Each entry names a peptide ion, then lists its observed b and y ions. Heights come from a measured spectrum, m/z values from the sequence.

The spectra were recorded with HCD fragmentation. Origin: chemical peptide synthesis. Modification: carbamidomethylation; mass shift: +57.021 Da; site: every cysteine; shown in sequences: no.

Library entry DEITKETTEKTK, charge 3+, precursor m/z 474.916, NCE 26
589.835  10000 = y10^2
533.293  5620 = y9^2
245.077  4158 = b2
482.769  1011 = y8^2
606.346  674 = y5
836.436  674 = y7
505.298  450 = y4
707.393  450 = y6
147.113  337 = y1
354.200  337 = y6^2
358.161  337 = b3
654.356  337 = y11^2
248.160  225 = y2
376.255  225 = y3
716.346  225 = b6
303.676  112 = y5^2
459.209  112 = b4
638.817  112 = b11^2
964.531  112 = y8

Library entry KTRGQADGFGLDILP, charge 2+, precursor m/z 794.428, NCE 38
623.812  10000 = b12^2
1246.617  6001 = b12
116.071  5898 = y1
757.395  4700 = b7
229.155  2300 = y2
509.757  2300 = b10^2
814.417  1801 = b8
481.246  1600 = b9^2
566.299  1300 = b11^2
642.368  900 = b6
961.485  900 = b9
386.251  700 = b3
407.712  700 = b8^2
571.331  700 = b5
1131.591  500 = b11
1359.702  500 = b13

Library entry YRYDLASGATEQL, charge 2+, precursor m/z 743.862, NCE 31
997.474  10000 = b9
1227.564  9800 = b11
782.383  6602 = b6
1098.521  5298 = b10
926.437  4900 = b8
260.160  4399 = y2
598.262  4199 = b4
869.415  4099 = b7
711.346  3000 = b5
549.764  1700 = b10^2
132.102  1000 = y1
320.172  1000 = b2
1355.623  1000 = b12
463.722  900 = b8^2
490.251  900 = y4
499.241  900 = b9^2
614.286  800 = b11^2
389.203  400 = y3
483.235  400 = b3
391.695  300 = b6^2
435.211  300 = b7^2
678.315  300 = b12^2
705.341  300 = y7